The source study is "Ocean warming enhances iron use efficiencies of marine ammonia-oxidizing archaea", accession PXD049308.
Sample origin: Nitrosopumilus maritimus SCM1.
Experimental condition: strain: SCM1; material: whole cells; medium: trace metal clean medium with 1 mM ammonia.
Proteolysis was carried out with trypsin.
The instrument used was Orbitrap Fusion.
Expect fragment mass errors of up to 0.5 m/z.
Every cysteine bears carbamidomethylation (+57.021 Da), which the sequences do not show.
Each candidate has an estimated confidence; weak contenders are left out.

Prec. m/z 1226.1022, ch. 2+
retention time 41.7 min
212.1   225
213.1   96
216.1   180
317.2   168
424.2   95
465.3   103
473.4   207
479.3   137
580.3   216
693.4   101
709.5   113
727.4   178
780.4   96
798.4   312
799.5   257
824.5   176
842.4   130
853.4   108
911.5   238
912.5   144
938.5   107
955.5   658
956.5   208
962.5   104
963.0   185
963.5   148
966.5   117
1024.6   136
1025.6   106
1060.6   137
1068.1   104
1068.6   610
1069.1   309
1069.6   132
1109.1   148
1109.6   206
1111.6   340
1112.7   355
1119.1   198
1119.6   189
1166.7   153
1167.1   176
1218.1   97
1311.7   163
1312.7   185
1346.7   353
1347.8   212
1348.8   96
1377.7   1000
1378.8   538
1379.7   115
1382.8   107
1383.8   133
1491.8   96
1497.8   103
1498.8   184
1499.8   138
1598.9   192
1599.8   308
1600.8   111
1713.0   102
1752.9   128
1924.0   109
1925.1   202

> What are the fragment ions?
b2 (216.1), b3 (317.2), y5 (479.3), y8-H2O (780.4), y8 (798.4), b8 (853.4), y9 (911.5), y9 13C (912.5), y19(2+) (962.5), y10 (1024.6), y10 13C (1025.6), y21(2+) (1068.1), b10 (1069.6), y22-H2O(2+) (1109.6), y11 (1111.6), y13 (1311.7), a13 (1312.7), y14 (1382.8), y15 (1497.8), y16 (1598.9), y19 (1924.0)

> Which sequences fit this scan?
  SQTPNPDITDASISLLGFDSSSAK [0.99]

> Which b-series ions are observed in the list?
b2, b3, b8 and b10.

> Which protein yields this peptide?
Uncharacterized protein (Nmar_1495, A9A4T7), residues 108 to 131.

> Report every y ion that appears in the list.
y5, y8, y9, y10, y11, y13, y14, y15, y16, y19 and y21.